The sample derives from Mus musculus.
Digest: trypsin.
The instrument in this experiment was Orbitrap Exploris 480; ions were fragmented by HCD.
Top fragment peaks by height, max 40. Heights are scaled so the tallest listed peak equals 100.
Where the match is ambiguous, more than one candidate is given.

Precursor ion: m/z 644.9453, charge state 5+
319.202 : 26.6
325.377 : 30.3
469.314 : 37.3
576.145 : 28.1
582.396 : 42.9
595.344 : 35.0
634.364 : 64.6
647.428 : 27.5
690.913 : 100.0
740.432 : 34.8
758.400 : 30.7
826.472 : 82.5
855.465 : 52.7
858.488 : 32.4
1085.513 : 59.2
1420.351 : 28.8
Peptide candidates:
- KNIILEEGKEILVGDVGQTVDDPYTTFVK: 0.90
PTMs: none; Molecular formula: C145H234N34O48; Theoretical neutral mass: 3219.6915 Da; Bonds covered: 10 of 28; Taxon: Mus musculus; Precursor neutral mass: 3219.690 Da
Marked peaks: 690.91 -> b12++; 826.47 -> b15++; 634.36 -> b11++; 1085.51 -> y9; 855.47 -> y7; 582.40 -> b5; 469.31 -> b4; 595.34 -> y5; 740.43 -> b13++; 758.40 -> y6